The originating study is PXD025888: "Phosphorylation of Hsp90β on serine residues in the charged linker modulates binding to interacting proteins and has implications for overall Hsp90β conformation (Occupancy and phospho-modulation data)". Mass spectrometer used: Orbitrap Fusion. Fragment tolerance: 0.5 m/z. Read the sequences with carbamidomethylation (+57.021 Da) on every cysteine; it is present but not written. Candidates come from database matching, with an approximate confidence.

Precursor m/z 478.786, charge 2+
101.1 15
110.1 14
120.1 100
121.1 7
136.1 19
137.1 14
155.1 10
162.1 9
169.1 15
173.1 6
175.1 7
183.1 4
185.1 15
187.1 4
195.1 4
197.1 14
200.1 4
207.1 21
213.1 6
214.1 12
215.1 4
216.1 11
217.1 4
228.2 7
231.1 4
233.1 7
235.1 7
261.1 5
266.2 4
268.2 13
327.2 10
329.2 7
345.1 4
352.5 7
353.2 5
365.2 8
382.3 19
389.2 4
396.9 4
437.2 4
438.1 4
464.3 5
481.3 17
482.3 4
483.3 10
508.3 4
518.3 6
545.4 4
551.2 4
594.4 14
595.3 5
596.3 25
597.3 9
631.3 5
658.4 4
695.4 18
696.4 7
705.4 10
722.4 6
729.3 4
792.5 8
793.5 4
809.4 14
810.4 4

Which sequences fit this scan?
  FSQIVNLK[Label:13C(6)15N(2)]	0.99

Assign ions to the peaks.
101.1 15 unknown
110.1 14 unknown
120.1 100 unknown
121.1 7 unknown
136.1 19 unknown
137.1 14 unknown
155.1 10 y1
162.1 9 unknown
169.1 15 unknown
173.1 6 unknown
175.1 7 unknown
183.1 4 unknown
185.1 15 unknown
187.1 4 unknown
195.1 4 unknown
197.1 14 unknown
200.1 4 unknown
207.1 21 a2
213.1 6 unknown
214.1 12 unknown
215.1 4 unknown
216.1 11 unknown
217.1 4 unknown
228.2 7 unknown
231.1 4 unknown
233.1 7 unknown
235.1 7 b2
261.1 5 unknown
266.2 4 unknown
268.2 13 y2
327.2 10 unknown
329.2 7 unknown
345.1 4 b3-H2O
352.5 7 unknown
353.2 5 unknown
365.2 8 y3-NH3
382.3 19 y3
389.2 4 unknown
396.9 4 unknown
437.2 4 unknown
438.1 4 unknown
464.3 5 y4-NH3
481.3 17 y4
482.3 4 y4 isotope
483.3 10 unknown
508.3 4 unknown
518.3 6 unknown
545.4 4 unknown
551.2 4 unknown
594.4 14 y5
595.3 5 y5 isotope
596.3 25 unknown
597.3 9 unknown
631.3 5 unknown
658.4 4 unknown
695.4 18 unknown
696.4 7 unknown
705.4 10 y6-NH3
722.4 6 y6
729.3 4 unknown
792.5 8 unknown
793.5 4 unknown
809.4 14 y7
810.4 4 y7 isotope

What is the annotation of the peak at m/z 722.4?
The ion y6 accounts for m/z 722.4: the last 6 residues (QIVNLK), charge 1+.

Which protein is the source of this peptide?
Cleavage and polyadenylation specificity factor subunit 2 (CPSF2, Q9P2I0), residues 131 to 138.

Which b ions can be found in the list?
b2.